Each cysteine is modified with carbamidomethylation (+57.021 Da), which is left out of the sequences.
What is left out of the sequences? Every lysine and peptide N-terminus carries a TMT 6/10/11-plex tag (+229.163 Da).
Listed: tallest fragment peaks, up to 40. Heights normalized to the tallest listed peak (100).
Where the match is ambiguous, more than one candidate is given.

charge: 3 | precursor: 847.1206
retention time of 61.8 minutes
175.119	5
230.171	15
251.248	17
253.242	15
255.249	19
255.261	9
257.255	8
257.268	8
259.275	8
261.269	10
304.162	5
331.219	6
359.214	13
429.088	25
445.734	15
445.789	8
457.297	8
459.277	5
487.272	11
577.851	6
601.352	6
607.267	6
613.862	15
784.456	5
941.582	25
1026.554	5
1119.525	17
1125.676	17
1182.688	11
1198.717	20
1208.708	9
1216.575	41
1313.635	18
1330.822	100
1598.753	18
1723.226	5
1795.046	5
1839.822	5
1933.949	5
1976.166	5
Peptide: EQPKPSTPPPSQTVSSEER - 0.99
Formula: C103[13C]8H181N27[15N]2O38
Mass error: +2.7 ppm
Explained intensity: 41%
Backbone bonds with an ion: 10 of 18
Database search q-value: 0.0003
Protein: glycogenin glucosyltransferase (A0A3Q2G3G6)
Location: 337-355
Species: Cyprinodon variegatus
Labelled peaks: 175.12 is y1, 304.16 is y2, 607.27 is y5, 1119.53 is y10, 1216.58 is y11, 1313.64 is y12, 1598.75 is y15, 359.21 is b1, 487.27 is b2, 941.58 is b4, 1125.68 is b6, 613.86 is b7 2+, 1208.71 is b7-H2O, 331.22 is a1, 459.28 is a2, 230.17 is intact tag

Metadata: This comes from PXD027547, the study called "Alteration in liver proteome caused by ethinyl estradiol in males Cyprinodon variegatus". The sample under study is from Cyprinodon variegatus. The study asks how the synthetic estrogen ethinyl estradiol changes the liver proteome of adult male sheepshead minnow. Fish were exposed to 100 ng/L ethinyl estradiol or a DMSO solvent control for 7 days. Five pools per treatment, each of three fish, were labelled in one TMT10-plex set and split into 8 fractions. Experimental condition: run type: fraction series; material: liver; sex: male; TMT mix: 5 ethinyl estradiol 100 ng/L pools and 5 solvent control (DMSO) pools; time: 7 days exposure. The digesting enzyme was trypsin. Source instrument: LTQ Orbitrap Elite.